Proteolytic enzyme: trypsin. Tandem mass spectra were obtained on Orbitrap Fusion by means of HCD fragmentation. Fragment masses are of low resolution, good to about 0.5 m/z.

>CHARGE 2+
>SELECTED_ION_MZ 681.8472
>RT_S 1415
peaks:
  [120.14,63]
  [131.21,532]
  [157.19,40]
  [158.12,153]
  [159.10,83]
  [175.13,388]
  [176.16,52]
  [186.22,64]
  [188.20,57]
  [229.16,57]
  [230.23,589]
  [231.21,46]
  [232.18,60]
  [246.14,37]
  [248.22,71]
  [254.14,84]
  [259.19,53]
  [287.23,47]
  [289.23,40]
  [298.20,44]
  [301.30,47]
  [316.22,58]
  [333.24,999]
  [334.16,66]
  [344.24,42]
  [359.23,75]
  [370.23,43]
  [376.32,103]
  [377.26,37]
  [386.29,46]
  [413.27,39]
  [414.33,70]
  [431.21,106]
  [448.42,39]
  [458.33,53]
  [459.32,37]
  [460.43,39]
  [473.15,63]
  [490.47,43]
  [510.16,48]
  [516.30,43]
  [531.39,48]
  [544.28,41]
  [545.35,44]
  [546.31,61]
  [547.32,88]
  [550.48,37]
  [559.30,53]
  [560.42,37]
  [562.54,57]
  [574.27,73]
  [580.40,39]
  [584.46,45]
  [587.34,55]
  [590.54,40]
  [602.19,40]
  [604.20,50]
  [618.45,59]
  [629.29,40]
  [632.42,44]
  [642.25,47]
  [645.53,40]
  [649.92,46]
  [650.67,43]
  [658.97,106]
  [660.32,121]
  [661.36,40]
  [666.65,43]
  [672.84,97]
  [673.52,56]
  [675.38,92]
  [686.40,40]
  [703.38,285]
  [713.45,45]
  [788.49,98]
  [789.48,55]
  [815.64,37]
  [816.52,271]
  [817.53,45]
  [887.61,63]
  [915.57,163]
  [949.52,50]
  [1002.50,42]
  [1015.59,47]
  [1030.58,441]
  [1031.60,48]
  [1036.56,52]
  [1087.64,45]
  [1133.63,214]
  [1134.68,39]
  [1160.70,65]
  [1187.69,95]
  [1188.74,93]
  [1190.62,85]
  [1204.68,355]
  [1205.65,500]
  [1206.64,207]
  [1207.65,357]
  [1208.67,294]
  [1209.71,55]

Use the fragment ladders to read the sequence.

The 2+ precursor ion, m/z 681.8472, has neutral mass 1361.680 Da.

From a start of water plus a proton (19.018), the y ions read from the C-terminal end:
y1 175.13: +156.11 = R
y3 333.24: +158.11 = a gap that may be A + S, or G + T (this step gives no order)
y5 547.32: +214.08 = a gap that may be D + V, or L/I + T (this step gives no order)
y6 660.32: +113.00 = L/I
y8 949.52: +289.20 = a gap that may be C(+57.02) + E (this step gives no order)
y9 1036.56: +87.04 = S
Going from the last y ion to the whole peptide (MH+): 326.13 = P with the terminal +229.16

b ladder, starting at 1.007 for a proton, read from the N-terminus:
b2 414.33: +413.32 = a gap that may be A + L/I, or P + S, after taking off the terminal +229.16 (this step gives no order)
b3 574.27: +159.94 = C(+57.02)
b4 703.38: +129.11 = E
b5 816.52: +113.14 = L/I
b6 915.57: +99.05 = V
b7 1030.58: +115.01 = D
b8 1087.64: +57.06 = G
From the final b ion to the whole peptide (MH+ minus water): 257.04 = a gap that may be A + W, or C(+57.02) + P, or E + Q, or R + T (this step gives no order)

Across the two ladders, b 1087.64 to the complement of y 175.13: 100.92 = T

Answer: the peptide is (+229.16)-PSC(+57.02)EIVDGTR, with calculated mass 1361.681 Da. The masses do not tell L from I, so that choice is not read from the ladders.

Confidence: 99%
What each peak is: 157.19 = y1-H2O, 158.12 = y1-NH3, 175.13 = y1, 259.19 = y2-NH3, 316.22 = y3-NH3, 333.24 = y3, 386.29 = a2, 414.33 = b2, 431.21 = y4-NH3, 546.31 = a3, 547.32 = y5, 574.27 = b3, 660.32 = y6, 661.36 = y6 13C, 672.84 = precursor-H2O++, 675.38 = a4, 703.38 = b4, 788.49 = a5, 816.52 = b5, 817.53 = b5 13C, 915.57 = b6, 949.52 = y8, 1030.58 = b7, 1031.60 = b7 13C, 1036.56 = y9, 1087.64 = b8